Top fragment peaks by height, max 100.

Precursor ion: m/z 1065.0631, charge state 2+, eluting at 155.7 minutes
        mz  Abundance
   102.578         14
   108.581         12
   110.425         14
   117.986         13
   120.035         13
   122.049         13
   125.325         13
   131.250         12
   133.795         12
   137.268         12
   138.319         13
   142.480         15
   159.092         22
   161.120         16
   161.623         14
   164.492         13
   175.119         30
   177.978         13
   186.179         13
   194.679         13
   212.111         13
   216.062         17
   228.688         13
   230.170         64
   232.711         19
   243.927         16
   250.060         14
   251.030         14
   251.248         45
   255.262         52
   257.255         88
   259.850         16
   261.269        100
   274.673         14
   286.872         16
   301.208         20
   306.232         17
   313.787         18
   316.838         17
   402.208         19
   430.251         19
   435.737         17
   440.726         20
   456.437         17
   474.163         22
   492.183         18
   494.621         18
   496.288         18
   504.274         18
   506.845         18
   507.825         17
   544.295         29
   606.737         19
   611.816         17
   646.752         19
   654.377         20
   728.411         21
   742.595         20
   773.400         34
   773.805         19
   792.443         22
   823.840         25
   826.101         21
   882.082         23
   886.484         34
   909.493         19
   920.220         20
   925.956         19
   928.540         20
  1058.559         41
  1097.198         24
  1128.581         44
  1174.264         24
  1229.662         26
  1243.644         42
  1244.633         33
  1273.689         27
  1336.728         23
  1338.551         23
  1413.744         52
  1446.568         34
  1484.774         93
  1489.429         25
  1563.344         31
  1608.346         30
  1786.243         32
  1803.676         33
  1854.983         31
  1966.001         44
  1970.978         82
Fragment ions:
175.12 y1 +R
1058.56 y9
1243.64 y11 +GQ
1413.74 y13 +GL
1484.77 y14 +A
301.21 b1 +[+229.1629]-A
430.25 b2 +E
544.30 b3 +N
773.40 b6 +TAG
886.48 b7 +L
1128.58 b10 +GQG
159.09 Imm-W
230.17 whole tag
Match: [+229.1629]-AENTAGLGQGWAIVEVER
How sure: 0.99
Alternative assignments: nothing close
Mass error: +0.0 ppm
Bond coverage: 10 of 17
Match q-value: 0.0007
Precursor neutral mass: 2128.112 Da

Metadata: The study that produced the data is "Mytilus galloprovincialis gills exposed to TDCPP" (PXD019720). Biological source: Mytilus galloprovincialis. Conditions of this sample: run type: fraction series; material: gills; mixed conditions: control, solvent control (acetone) and TDCPP 10 µg/L at 7 and 28 days; extract: high pH reversed-phase peptide fraction; fraction: fraction 4. The protein sample was treated with trypsin for digestion. Data acquired on LTQ Orbitrap Elite.